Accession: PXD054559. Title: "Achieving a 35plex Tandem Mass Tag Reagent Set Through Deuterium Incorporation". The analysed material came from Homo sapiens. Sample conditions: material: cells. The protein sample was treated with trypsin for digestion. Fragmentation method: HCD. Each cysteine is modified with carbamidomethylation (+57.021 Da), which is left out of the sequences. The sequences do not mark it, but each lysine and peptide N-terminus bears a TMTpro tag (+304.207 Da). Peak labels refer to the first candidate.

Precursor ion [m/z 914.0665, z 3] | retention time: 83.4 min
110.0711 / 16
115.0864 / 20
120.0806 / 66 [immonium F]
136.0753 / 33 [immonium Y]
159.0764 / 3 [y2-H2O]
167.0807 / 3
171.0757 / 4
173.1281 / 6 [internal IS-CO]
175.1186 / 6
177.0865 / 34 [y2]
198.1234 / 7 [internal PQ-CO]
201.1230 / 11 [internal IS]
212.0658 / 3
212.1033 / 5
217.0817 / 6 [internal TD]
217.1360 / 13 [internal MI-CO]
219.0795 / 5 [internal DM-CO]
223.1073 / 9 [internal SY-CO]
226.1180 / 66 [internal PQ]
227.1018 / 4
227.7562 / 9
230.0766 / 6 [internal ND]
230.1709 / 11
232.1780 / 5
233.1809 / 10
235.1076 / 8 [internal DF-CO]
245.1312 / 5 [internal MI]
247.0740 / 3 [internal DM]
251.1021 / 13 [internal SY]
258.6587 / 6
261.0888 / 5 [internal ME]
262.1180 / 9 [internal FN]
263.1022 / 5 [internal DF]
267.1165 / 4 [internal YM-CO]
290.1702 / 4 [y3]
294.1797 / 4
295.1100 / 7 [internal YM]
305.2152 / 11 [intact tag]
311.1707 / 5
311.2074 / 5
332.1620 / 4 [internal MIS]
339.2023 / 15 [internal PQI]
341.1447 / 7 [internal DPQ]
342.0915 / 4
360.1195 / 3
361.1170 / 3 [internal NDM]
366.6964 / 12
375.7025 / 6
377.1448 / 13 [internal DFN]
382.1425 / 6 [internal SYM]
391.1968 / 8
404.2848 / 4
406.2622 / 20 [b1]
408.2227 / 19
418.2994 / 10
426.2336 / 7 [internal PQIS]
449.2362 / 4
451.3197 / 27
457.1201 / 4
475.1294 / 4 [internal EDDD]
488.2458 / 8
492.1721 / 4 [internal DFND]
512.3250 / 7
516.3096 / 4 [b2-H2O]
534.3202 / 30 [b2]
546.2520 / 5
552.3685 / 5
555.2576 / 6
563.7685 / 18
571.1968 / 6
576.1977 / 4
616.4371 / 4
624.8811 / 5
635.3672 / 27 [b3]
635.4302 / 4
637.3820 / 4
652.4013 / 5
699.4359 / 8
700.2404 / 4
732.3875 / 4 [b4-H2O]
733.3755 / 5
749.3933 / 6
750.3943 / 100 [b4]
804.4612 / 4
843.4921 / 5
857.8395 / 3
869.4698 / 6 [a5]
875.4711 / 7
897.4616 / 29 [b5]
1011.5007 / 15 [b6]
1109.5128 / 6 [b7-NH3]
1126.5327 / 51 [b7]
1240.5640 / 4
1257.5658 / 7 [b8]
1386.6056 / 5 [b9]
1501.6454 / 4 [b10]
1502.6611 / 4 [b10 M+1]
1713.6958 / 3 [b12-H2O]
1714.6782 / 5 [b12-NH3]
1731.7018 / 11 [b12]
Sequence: TQTDFNDMEDDDPQISYMISA, 99%
Chemical formula: C109[13C]7H175N25[15N]2O45S2; Bond coverage: 13 of 20; Protein match: Importin-5 (IPO5, O00410); Residues: 587-607; Residues the ladder does not order: P13-M18, S20-A21